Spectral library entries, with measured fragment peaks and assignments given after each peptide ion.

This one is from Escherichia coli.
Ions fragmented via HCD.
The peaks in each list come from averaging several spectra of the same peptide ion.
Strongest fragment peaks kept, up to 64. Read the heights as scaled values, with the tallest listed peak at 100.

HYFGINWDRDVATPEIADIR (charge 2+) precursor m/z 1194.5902
175.119 13 y_1
211.144 3
226.119 4
229.155 15
233.432 3
233.544 2
244.129 15
271.176 3 y_2-NH3
273.134 3 a_2
284.124 4
288.203 100 y_2
298.628 2
298.753 3
298.880 2
301.129 5 b_2
326.208 5
331.161 3
341.182 3
397.208 4
428.214 28
430.188 2 b_3-H2O
496.277 3
527.281 3
575.283 3
587.354 6 y_5
618.306 3 b_5
625.320 4
678.368 3 y_12++
732.348 2 b_6
813.450 5 y_7
852.484 6
891.468 3
914.485 4 y_8
966.521 5
981.509 3
985.526 2 y_9
987.493 3
1033.451 9 b_8
1044.530 3 y_18++
1050.992 2 b_18++
1084.599 8 y_10
1130.548 7
1135.594 6
1164.574 4
1172.584 7
1176.568 3
1177.572 6
1185.599 12 prec-H2O++
1186.089 23 prec-NH3++
1199.622 3 y_11
1304.584 8 b_10
1338.681 3 y_12-NH3
1355.726 7 y_12
1558.719 2 b_13-NH3
1562.848 9
1571.838 23
1575.728 3 b_13
1584.802 4
1714.826 22
1801.843 5 b_15
1802.821 4 b_15 13C
2083.949 3 b_18-NH3
2100.970 39 b_18
2214.052 3 b_19
Confidence: 99%

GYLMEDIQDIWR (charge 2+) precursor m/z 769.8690
110.073 15
115.088 7
116.072 9
120.082 20
129.103 21
136.077 40 immonium Y
141.104 8
143.119 7
147.114 8
159.093 9 immonium W
169.135 21
173.130 8
175.120 34 y_1
183.151 10
185.167 7
193.099 73 a_2
197.130 7
199.182 18
201.124 12
211.146 10
213.089 8
215.141 12
217.138 23 internal-LM-CO
221.094 76 b_2
226.120 16
227.177 14
229.157 8
244.131 6
245.134 14 internal-LM
261.093 10 internal-ME
270.111 7
284.126 14
289.157 11
319.030 8
331.165 11
334.179 67 b_3
340.160 8
344.182 9
355.200 8
360.195 22
361.201 28 y_2
376.120 10 internal-MED
383.193 14
474.286 23 y_3
482.265 7
487.209 6
572.357 8
589.314 25 y_4
717.373 44 y_5
826.982 22
827.480 27
830.458 41 y_6
877.018 11
883.546 7
885.560 14
931.510 6
945.486 69 y_7
1033.542 6
1044.598 7
1056.518 10 y_8-H2O
1074.530 100 y_8
1148.570 7
1205.571 90 y_9
1318.656 17 y_10
Confidence: 99%

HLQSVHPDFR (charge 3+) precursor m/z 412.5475
101.071 3 immonium Q
102.055 4
110.072 100 immonium H
110.136 3
115.087 3
120.081 5 immonium F
129.066 3
129.102 10
130.087 3
136.076 22
138.066 3
147.113 6
158.092 4 y_1-NH3
166.061 3
175.119 26 y_1
178.133 2
192.102 4
213.087 3 internal-PD
223.155 11 a_2
228.135 3
235.119 7 internal-HP
237.122 5
239.114 3
242.150 3 internal-LQ
244.166 7
251.150 14 b_2
267.637 11 y_4++
275.125 4
279.174 3
279.675 6
305.161 3 y_2-NH3
312.179 4
314.136 2
322.187 53 y_2
336.167 4 y_5++
361.198 5 b_3-H2O
369.199 3
379.209 4 b_3
391.710 3
396.198 3
425.265 2
437.212 7 y_3
448.230 6 b_4-H2O
466.240 7 b_4
474.271 2
475.272 3
478.277 5
484.736 4 y_8-NH3++
494.234 3
496.257 2
517.237 2 y_4-NH3
526.313 3
534.267 29 y_4
537.317 5 a_5
547.299 11 b_5-H2O
557.340 6
558.344 11
565.309 8 b_5
595.334 3
606.310 5
671.325 6 y_5
702.336 4
706.279 5
857.426 4 y_7
Confidence: 99%